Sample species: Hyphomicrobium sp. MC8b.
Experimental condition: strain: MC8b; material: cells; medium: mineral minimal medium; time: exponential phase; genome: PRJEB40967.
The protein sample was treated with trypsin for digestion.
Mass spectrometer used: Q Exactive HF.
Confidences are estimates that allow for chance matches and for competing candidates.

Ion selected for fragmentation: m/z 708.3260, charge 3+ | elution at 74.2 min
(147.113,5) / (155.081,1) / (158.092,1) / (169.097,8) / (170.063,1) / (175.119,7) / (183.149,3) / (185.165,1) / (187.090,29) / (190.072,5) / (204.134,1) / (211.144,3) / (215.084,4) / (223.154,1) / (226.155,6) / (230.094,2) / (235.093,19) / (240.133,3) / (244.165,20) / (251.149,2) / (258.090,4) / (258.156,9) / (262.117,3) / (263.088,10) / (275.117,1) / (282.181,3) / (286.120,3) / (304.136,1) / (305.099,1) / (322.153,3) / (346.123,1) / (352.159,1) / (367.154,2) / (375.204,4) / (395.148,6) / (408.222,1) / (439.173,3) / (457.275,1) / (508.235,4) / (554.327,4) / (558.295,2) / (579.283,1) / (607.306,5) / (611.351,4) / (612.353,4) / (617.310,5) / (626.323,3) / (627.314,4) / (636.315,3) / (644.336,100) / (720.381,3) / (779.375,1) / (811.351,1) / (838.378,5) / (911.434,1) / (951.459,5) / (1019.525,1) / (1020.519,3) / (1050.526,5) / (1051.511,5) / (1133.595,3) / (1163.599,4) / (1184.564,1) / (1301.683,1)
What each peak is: 147.113 y1, 226.155 y2-H2O, 235.093 a2, 244.165 y2, 263.088 b2, 375.204 y3, 395.148 PC[Carbamidomethyl]H internal, 508.235 PC[Carbamidomethyl]HL internal, 636.315 y5, 720.381 PC[Carbamidomethyl]HLVI internal, 779.375 y13++, 838.378 y7, 951.459 y8, 1050.526 y9, 1163.599 y10
Best candidate: MMMTAPC[Carbamidomethyl]HLVISDFNMPK
ID confidence: high
Modified residues: carbamidomethylation on C7
Chemical formula: C91H147N23O25S5
Cleavages seen: 10 of 17
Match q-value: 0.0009
From protein: Response regulator receiver protein (HYPDE_38498, N0B6X4)
Measured neutral mass: 2121.956 Da
Order taken from the database: M3-A5, P6-H8, S12-D13, F14-N15